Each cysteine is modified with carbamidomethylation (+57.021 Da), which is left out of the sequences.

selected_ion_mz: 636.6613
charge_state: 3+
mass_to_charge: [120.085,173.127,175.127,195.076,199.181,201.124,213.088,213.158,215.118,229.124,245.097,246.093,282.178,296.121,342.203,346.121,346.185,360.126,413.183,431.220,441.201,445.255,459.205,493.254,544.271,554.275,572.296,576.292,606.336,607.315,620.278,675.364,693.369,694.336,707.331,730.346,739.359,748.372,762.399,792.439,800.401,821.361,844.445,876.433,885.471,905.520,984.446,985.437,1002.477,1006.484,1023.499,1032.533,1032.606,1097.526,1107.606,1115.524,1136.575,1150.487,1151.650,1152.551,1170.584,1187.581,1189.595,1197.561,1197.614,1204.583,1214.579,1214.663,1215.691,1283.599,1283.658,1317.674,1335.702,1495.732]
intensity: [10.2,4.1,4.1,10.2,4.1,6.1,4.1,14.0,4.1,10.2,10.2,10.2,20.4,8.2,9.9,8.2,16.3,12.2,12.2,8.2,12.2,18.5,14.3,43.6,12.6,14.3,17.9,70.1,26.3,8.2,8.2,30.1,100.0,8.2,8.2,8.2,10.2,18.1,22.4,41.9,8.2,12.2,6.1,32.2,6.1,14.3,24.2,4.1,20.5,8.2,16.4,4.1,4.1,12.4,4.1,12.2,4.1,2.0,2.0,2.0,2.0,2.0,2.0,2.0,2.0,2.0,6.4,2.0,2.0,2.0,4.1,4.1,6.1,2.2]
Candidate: VLSLPM[Oxidation]DLFNSVMNVGR
Match confidence: 0.98
Calculated monoisotopic mass: 1906.9645 Da | Error: -1.3 ppm | Intensity explained: 29% | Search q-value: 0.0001 | Organism: Sus scrofa | Residues whose order the peaks leave open: V1-L2, S3-L4, P5-D7, N14-R17
Matched peaks: 576.29 is y5, 876.43 is y8, 675.36 is y6, 762.40 is y7, 282.18 is b3-H2O, 445.26 is y4, 1023.50 is y9, 213.16 is b2, 739.36 is y13-H2O++, 620.28 is int(PM[Oxidation]DLF), 1006.48 is y9-NH3, 885.47 is b8, 215.12 is y2-NH3, 1032.53 is b9, 1136.58 is y10, 1495.73 is y13
Likely interfering peptide: ETDLLLDDSLVSLFGNR/3 at m/z 636.33, with 346.12 is b3, 346.19 is y3, 459.21 is b4, 493.25 is y4, 606.34 is y5, 693.37 is y6, 792.44 is y7, 800.40 is b7, 905.52 is y8

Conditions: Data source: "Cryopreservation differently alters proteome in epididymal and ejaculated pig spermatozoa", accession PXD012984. Taxon: Sus scrofa domesticus. Recorded for this sample: material: spermatozoa. Digestion was done with trypsin. Spectra were acquired on TripleTOF 5600.